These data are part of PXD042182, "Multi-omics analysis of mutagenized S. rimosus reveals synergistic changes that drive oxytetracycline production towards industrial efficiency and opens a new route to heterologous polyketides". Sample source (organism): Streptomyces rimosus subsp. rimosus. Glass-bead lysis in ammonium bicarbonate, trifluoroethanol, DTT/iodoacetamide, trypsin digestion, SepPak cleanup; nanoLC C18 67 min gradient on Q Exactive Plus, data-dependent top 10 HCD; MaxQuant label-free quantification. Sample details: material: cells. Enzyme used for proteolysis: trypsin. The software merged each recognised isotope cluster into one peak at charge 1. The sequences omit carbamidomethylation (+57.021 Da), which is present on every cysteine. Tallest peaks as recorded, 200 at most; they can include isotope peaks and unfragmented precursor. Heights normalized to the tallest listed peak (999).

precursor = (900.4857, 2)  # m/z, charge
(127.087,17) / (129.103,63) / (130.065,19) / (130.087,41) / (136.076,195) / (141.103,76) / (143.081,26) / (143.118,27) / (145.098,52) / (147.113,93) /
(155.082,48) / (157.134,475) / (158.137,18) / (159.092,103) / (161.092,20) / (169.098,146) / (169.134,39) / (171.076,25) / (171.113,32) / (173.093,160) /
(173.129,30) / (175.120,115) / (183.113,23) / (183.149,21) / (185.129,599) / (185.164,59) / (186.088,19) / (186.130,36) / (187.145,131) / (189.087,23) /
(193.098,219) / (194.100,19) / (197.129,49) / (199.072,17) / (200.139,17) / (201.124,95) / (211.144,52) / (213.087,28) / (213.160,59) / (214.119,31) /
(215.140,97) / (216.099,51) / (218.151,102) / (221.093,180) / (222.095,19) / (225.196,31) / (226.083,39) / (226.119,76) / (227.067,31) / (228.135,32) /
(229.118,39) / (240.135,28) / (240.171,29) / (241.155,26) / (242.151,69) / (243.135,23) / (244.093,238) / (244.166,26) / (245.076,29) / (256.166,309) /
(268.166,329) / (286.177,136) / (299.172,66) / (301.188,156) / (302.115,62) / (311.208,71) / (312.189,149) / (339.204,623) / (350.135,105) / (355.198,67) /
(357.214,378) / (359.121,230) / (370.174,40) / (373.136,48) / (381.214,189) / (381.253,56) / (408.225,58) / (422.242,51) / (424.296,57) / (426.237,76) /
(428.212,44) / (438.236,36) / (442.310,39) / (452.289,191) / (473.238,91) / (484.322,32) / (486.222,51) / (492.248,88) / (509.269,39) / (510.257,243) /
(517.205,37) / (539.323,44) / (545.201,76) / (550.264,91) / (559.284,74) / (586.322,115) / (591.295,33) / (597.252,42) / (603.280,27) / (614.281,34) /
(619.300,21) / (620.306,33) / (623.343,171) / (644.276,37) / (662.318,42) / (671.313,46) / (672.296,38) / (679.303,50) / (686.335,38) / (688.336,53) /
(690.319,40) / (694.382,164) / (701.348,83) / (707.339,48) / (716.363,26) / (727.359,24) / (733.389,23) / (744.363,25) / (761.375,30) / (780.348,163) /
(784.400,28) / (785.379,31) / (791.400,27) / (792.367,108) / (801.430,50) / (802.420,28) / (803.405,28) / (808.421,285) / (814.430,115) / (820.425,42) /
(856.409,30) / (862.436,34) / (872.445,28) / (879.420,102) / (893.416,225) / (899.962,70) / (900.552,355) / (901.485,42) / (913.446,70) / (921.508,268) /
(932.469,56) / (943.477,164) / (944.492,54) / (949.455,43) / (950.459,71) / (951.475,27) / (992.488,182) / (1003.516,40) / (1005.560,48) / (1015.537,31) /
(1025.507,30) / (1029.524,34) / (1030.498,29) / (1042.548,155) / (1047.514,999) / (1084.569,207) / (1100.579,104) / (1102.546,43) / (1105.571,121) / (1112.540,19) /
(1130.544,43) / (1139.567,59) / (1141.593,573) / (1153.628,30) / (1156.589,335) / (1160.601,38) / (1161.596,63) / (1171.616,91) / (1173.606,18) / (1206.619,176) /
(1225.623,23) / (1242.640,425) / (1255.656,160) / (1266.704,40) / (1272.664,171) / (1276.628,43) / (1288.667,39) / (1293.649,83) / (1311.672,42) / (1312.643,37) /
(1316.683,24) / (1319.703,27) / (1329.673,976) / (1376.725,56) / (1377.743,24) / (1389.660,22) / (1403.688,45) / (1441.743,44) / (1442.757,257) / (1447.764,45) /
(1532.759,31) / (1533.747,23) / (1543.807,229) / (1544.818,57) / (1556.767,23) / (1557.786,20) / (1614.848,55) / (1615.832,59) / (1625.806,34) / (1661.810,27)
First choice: AIATLSTGYLNALEYAK via the M+1 peak
ID confidence: 90%
Modified residues: none
Matched intensity: 48%
Matched peaks:
ion	m/z
y1-H2O	129.103
y1-NH3	130.087
imm(Y)	136.076
AT-CO internal	145.098
y1	147.113
AT-H2O internal	155.082
a2	157.134
a2 iso1	158.137
ST-CO internal	161.092
ST-H2O internal	171.076
AT internal	173.093
b2	185.129
NA internal	186.088
b2 iso1	186.130
TL-CO internal	187.145
ST internal	189.087
GY-CO internal	193.098
GY-CO internal iso1	194.100
TL-H2O internal	197.129
y2-H2O	200.139
y2-NH3	201.124
TL internal	215.140
y2	218.151
GY internal	221.093
GY internal iso1	222.095
LN internal	228.135
LE internal	243.135
b3	256.166
IAT-H2O internal	268.166
IAT internal	286.177
LNA internal	299.172
b4-H2O	339.204
b4	357.214
y3	381.214
NALE internal	428.212
b5-H2O	452.289
y4-H2O	492.248
y4	510.257
b6-H2O	539.323
y5	623.343
y6	694.382
y7-NH3	791.400
y7	808.421
y8	921.508
y9	1084.569
y10	1141.593
y11-NH3	1225.623
y11	1242.640
y12-H2O	1311.672
y12-NH3	1312.643
y12	1329.673
y13	1442.757
y14	1543.807
y14 iso1	1544.818
y15	1614.848